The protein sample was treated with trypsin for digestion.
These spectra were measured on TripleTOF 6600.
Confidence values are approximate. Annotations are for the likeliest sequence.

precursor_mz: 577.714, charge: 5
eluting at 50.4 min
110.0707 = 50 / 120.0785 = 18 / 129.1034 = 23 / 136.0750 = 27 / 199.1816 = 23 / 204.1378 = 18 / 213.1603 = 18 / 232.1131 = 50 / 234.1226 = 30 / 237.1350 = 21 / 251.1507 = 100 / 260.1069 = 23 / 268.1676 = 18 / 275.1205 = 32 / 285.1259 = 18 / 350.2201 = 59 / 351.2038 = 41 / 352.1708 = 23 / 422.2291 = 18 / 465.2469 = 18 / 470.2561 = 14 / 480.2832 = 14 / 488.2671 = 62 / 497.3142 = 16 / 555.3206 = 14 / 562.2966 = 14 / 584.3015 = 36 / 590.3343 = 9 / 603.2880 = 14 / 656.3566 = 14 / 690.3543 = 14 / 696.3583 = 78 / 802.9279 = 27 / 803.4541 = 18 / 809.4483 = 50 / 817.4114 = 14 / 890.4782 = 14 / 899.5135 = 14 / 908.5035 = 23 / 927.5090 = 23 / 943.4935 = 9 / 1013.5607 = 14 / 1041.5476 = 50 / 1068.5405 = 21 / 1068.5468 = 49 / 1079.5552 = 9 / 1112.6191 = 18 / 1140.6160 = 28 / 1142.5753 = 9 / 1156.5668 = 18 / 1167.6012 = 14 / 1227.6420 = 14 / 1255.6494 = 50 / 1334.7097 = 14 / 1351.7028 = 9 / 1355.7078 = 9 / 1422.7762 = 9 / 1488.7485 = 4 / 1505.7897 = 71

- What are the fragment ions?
  110.0707: H immonium
120.0785: F immonium
129.1034: y1-H2O
204.1378: y2
213.1603: int VL
232.1131: int VC[Carbamidomethyl]-CO
237.1350: int HV
251.1507: b2
260.1069: int VC[Carbamidomethyl]
350.2201: b3
351.2038: y3
465.2469: b4
488.2671: y4
562.2966: b5
584.3015: y10²⁺
696.3583: y6
802.9279: b14²⁺
809.4483: y7
908.5035: y8
1068.5405: y9
1167.6012: y10
1334.7097: b11
1488.7485: b13-NH3
1505.7897: b13

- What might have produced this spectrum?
  1) LHVDPENFRLLGNVLVC[Carbamidomethyl]VLAHHFGK	very strong, 99%

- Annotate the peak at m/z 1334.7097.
  m/z 1334.7097 represents b11, namely the first 11 residues (LHVDPENFRLL), charge 1+.

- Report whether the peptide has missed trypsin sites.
  Total missed: 1 (after R9).

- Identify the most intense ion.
  m/z 251.1507 is identified as b2, representing the first 2 residues (LH), charge 1+.